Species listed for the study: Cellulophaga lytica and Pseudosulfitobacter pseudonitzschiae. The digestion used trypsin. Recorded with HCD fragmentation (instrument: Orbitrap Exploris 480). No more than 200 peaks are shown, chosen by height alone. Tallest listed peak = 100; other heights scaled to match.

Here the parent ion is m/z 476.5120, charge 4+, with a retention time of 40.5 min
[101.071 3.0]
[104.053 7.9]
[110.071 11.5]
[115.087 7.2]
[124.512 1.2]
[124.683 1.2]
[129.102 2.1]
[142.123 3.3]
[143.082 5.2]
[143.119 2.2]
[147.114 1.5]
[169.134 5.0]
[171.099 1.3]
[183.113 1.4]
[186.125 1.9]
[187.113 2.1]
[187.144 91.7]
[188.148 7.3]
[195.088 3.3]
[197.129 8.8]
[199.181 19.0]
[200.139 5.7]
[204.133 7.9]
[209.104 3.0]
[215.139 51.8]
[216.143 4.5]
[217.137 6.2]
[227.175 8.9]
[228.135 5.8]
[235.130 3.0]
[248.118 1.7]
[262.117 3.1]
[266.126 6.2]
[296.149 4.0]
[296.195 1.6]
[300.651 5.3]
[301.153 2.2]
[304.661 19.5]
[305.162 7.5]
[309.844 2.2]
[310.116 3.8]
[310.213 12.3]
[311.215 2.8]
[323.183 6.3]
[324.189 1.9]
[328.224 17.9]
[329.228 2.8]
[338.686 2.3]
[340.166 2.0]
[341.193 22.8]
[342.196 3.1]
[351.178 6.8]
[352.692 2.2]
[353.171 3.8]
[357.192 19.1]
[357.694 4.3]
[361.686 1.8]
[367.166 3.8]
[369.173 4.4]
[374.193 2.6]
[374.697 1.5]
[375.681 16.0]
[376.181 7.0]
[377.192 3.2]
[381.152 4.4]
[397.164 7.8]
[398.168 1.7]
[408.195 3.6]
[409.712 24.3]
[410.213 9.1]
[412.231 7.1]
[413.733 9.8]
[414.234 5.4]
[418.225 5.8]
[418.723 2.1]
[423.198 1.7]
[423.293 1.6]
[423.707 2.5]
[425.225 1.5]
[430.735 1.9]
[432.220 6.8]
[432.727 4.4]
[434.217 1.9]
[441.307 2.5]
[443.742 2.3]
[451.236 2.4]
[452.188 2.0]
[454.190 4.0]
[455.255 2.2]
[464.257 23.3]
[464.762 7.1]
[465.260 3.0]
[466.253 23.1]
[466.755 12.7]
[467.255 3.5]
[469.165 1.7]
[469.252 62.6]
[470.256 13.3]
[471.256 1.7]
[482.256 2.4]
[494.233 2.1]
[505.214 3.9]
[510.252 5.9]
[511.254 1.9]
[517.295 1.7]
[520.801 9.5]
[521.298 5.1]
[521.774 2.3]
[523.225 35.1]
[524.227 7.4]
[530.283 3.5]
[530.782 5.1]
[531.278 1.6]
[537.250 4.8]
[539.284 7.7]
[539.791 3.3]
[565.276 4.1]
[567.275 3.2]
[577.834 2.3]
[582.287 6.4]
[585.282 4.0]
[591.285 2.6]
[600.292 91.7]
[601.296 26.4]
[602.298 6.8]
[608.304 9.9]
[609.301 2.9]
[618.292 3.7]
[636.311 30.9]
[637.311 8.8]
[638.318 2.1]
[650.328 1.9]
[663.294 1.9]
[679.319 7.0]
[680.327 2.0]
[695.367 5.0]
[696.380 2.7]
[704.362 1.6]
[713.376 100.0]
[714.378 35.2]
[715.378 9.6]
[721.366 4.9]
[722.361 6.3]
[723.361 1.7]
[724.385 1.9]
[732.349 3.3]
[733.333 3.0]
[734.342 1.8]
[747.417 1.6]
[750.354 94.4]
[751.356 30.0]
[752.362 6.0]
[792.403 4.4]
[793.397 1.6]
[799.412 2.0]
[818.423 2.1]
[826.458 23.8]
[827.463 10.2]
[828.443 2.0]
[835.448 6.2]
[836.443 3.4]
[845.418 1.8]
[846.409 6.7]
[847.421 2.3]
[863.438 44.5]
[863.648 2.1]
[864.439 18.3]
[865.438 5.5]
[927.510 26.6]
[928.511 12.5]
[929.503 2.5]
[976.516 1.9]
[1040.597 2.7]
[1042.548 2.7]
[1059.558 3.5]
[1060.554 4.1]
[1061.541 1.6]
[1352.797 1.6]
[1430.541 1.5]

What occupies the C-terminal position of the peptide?
K, that is, lysine.

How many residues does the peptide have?
Length: 19 residues.

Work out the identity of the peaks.
147.114 = y_1 +K, 204.133 = y_2 +G, 341.193 = y_3 +H, 171.099 = y_3++, 412.231 = y_4 +A, 469.252 = y_5 +G, 235.130 = y_5++, 600.292 = y_6 +M, 300.651 = y_6++, 713.376 = y_7 +L, 357.192 = y_7++, 826.458 = y_8 +L, 413.733 = y_8++, 927.510 = y_9 +T, 464.257 = y_9++, 309.844 = y_9+++, 1040.597 = y_10 +I, 520.801 = y_10++, 143.082 = b_2 +AA, 351.178 = b_4 +AH, 408.195 = b_5 +G, 523.225 = b_6 +D, 262.117 = b_6++, 636.311 = b_7 +I, 750.354 = b_8 +N, 375.681 = b_8++, 863.438 = b_9 +L, 432.220 = b_9++, 976.516 = b_10 +I, 539.284 = b_11++ +T, 129.102 = y_1-H2O, 323.183 = y_3-H2O, 455.255 = y_9-H2O++, 505.214 = b_6-H2O, 618.292 = b_7-H2O, 732.349 = b_8-H2O, 733.333 = b_8-NH3, 367.166 = b_8-NH3++, 845.418 = b_9-H2O, 846.409 = b_9-NH3, 423.707 = b_9-NH3++, 1059.558 = b_11-H2O, 1060.554 = b_11-NH3, 530.283 = b_11-H2O++, 530.782 = b_11-NH3++, 115.087 = a_2, 186.125 = a_3, 722.361 = a_8, 835.448 = a_9, 187.144 = int(IT-CO), 195.088 = int(HG), 197.129 = int(IT-H2O), 199.181 = int(LI-CO), 200.139 = int(IN-CO), 209.104 = int(AH), 215.139 = int(IT), 227.175 = int(LI), 228.135 = int(IN), 266.126 = int(AHG), 310.116 = int(HGD), 310.213 = int(LIT-H2O), 328.224 = int(LIT), 381.152 = int(AHGD), 397.164 = int(MGAH), 423.198 = int(HGDI), 441.307 = int(LITL), 104.053 = imm M, 110.071 = imm H, 188.148 = int(IT-CO) iso1, 216.143 = int(IT) iso1, 301.153 = y_6++ iso1, 311.215 = int(LIT-H2O) iso1, 324.189 = y_3-H2O iso1, 329.228 = int(LIT) iso1, 342.196 = y_3 iso1, 357.694 = y_7++ iso1, 376.181 = b_8++ iso1, 398.168 = int(MGAH) iso1, 414.234 = y_8++ iso1, 464.762 = y_9++ iso1, 465.260 = y_9++ iso2, 470.256 = y_5 iso1, 471.256 = y_5 iso2, 521.298 = y_10++ iso1, 524.227 = b_6 iso1, 601.296 = y_6 iso1, 602.298 = y_6 iso2, 637.311 = b_7 iso1, 638.318 = b_7 iso2, 714.378 = y_7 iso1, 715.378 = y_7 iso2, 723.361 = a_8 iso1, 734.342 = b_8-NH3 iso1, 751.356 = b_8 iso1, 752.362 = b_8 iso2, 827.463 = y_8 iso1, 864.439 = b_9 iso1, 865.438 = b_9 iso2, 928.511 = y_9 iso1

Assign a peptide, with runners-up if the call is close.
* AAAHGDINLITLLMGAHGK (99%)

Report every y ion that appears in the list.
y1, y2, y3, y4, y5, y6, y7, y8, y9 and y10.